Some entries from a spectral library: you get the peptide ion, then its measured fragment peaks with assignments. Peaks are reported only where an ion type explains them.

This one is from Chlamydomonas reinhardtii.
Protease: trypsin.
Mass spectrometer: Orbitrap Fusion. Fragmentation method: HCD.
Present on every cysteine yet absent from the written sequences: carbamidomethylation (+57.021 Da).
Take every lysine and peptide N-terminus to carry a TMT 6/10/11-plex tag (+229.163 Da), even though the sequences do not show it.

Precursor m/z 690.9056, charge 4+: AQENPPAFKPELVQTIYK
120.080		17 [immonium F]
136.076		33 [immonium Y]
230.171		24 [whole tag]
376.275		50 [y1]
539.339		100 [y2]
558.308		17 [b3]
652.425		22 [y3]
672.350		93 [b4]
721.416		67 [b9^2]
753.468		36 [y4]
834.462		19 [b11^2]
882.486		14 [b12-NH3^2]
890.998		28 [b12^2]
940.539		26 [b13^2]
1046.098		21 [b15-H2O^2]
Match confidence: 0.99

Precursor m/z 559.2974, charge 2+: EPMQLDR
112.087		5 [immonium R-NH3]
158.093		8 [y1-NH3]
175.119		81 [y1]
230.171		29 [whole tag]
273.119		13 [y2-NH3]
331.218		25 [a1]
357.158		6 [internal PMQ]
359.213		60 [b1]
386.205		6 [y3-NH3]
456.267		11 [b2]
470.241		4 [internal PMQL]
550.295		11 [precursor-H2O^2]
585.271		7 [internal PMQLD]
587.307		30 [b3]
662.325		4 [y5]
687.372		6 [a4]
715.367		41 [b4]
742.352		8 [y6-NH3]
759.383		100 [y6]
800.455		4 [a5]
828.454		13 [b5]
943.477		68 [b6]
Match confidence: 0.99

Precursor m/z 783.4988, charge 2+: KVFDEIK
230.171		72 [whole tag]
376.276		68 [y1]
474.800		12 [b4^2]
489.361		33 [y2]
559.436		12 [a1]
587.430		54 [b1]
600.397		7 [y3-H2O]
618.404		84 [y3]
658.507		8 [a2]
686.499		27 [b2]
733.432		18 [y4]
774.497		29 [precursor-H2O^2]
833.569		12 [b3]
880.501		34 [y5]
948.595		100 [b4]
979.569		41 [y6]
1077.636		38 [b5]
1190.721		25 [b6]
Match confidence: 0.99

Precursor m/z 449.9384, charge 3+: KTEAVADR
112.087		13 [immonium R-NH3]
158.093		19 [y1-NH3]
175.119		100 [y1]
230.171		59 [whole tag]
409.264		22 [b3^2]
444.782		33 [b4^2]
494.316		34 [b5^2]
529.836		20 [b6^2]
587.348		66 [b7^2]
761.380		18 [y7]
Match confidence: 0.99